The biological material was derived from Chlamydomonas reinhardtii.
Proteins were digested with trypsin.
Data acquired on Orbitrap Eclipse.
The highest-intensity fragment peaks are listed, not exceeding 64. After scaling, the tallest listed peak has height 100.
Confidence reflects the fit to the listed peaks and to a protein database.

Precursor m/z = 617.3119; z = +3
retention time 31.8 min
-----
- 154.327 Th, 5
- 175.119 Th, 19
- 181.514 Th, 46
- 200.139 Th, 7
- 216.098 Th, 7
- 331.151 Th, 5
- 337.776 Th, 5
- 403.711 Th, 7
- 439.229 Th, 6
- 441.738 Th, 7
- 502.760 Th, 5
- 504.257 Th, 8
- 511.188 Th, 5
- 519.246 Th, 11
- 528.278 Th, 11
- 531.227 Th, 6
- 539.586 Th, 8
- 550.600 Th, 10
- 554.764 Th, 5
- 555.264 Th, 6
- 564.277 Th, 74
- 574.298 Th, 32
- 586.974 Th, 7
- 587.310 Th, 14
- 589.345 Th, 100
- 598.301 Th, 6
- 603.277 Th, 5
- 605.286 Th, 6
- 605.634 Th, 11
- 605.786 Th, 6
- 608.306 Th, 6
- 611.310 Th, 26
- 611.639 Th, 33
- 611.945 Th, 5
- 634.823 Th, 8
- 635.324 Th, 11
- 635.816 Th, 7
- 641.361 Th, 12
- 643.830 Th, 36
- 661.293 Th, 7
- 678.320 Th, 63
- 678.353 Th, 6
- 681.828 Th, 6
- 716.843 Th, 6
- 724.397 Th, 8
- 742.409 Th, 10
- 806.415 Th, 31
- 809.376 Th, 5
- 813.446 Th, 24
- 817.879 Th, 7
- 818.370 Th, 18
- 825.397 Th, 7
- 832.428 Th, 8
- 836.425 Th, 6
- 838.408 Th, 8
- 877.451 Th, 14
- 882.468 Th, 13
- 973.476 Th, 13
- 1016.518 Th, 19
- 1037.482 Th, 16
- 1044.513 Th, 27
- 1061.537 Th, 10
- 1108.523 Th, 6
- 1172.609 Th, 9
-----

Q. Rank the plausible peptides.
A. ERELLTAC[Carbamidomethyl]AKNPYER (99%)

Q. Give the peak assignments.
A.
y1 175.119
internal AK 200.139
y5-NH3²⁺ 331.151
y6²⁺ 403.711
y7²⁺ 439.229
y8²⁺ 519.246
b4 528.278
y9²⁺ 554.764
y9²⁺ M+1 555.264
y4 564.277
y14³⁺ 574.298
y10²⁺ 605.286
y10²⁺ M+1 605.786
precursor-H2O³⁺ 611.310
precursor-NH3³⁺ 611.639
b11-H2O²⁺ 634.823
b11-H2O²⁺ M+1 635.324
b5 641.361
b11²⁺ 643.830
y5-NH3 661.293
y5 678.320
b6-H2O 724.397
b6 742.409
y6 806.415
b7 813.446
b14²⁺ 838.408
y7 877.451
b8 973.476
a9 1016.518
y8 1037.482
b9 1044.513
y9 1108.523
b10 1172.609